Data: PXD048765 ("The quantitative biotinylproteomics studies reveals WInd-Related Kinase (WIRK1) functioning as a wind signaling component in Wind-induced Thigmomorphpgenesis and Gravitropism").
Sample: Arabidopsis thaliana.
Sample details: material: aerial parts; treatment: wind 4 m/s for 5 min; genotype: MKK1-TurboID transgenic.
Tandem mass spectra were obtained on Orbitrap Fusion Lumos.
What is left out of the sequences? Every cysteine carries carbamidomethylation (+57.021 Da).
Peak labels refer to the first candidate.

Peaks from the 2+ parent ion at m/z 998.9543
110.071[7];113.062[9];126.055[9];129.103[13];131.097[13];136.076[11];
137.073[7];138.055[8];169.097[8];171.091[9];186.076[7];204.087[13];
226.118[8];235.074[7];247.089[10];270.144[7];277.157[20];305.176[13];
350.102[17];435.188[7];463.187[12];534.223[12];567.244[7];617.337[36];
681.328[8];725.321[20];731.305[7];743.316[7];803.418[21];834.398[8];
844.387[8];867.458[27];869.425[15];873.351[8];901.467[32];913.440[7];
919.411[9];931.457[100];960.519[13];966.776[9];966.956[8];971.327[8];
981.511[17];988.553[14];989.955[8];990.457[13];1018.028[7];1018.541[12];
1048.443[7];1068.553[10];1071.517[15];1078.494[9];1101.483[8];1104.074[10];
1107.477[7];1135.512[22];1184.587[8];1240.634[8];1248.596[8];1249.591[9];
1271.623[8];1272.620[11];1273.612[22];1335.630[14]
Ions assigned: 567.244 = y5 | 834.398 = y8 | 931.457 = y9 | 1078.494 = y10 | 1135.512 = y11 | 1248.596 = y12 | 1335.630 = y13 | 235.074 = b2 | 350.102 = b3 | 463.187 = b4 | 534.223 = b5 | 919.411 = b9 | 129.103 = y1-H2O | 867.458 = y9-CH4SO | 913.440 = y9-H2O | 1071.517 = y11-CH4SO | 1184.587 = y12-CH4SO | 1271.623 = y13-CH4SO | 731.305 = b7-H2O | 844.387 = b8-H2O | 1048.443 = b10-H2O | 435.188 = a4 | 966.956 = precursor-CH4SO++ | 989.955 = precursor-H2O++ | 990.457 = precursor-H2O++ isotope | 1249.591 = y12 isotope | 1272.620 = y13-CH4SO isotope
Possible sequences:
1) M[Oxidation]SDLAQSLGM[Oxidation]PPGLSEGM[Oxidation]K | 0.99
Formula: C81H137N21O31S3
Explained intensity: 46%
Backbone bonds with an ion: 11 of 18
Organism: Arabidopsis thaliana